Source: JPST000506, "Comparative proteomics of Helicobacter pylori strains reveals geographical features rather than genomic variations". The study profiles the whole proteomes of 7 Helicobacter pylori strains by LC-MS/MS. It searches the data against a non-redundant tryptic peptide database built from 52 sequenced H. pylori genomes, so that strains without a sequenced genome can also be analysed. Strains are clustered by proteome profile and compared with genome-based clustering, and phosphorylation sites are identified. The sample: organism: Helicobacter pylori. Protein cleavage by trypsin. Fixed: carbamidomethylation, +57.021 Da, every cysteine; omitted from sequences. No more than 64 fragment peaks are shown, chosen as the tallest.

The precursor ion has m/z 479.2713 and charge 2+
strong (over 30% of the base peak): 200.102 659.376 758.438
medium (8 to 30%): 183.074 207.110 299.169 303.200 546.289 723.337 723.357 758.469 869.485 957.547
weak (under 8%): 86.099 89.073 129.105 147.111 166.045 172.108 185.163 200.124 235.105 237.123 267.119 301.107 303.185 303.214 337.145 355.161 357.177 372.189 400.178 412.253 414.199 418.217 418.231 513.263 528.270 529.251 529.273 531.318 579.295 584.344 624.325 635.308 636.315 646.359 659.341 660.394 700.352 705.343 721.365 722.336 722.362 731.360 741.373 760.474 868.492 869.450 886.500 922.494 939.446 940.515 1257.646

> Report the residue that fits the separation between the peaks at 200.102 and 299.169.
The two peaks differ by 99.067; this matches valine (V), residue mass 99.068.

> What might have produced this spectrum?
AQVIQDGVK, probability 0.99

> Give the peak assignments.
86.099: L/I immonium, 147.111: y(1), 172.108: a(2), 183.074: b(2)-NH3, 200.102: b(2), 299.169: b(3), 303.200: y(3), 357.177: internal IQD, 400.178: internal QDGV, 412.253: b(4), 414.199: internal IQDG, 418.231: y(4), 528.270: y(5)-H2O, 546.289: y(5), 659.376: y(6), 758.438: y(7), 868.492: y(8)-H2O, 869.485: y(8)-NH3, 886.500: y(8)

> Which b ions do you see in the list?
b2, b3 and b4.

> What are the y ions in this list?
y1, y3, y4, y5, y6, y7 and y8.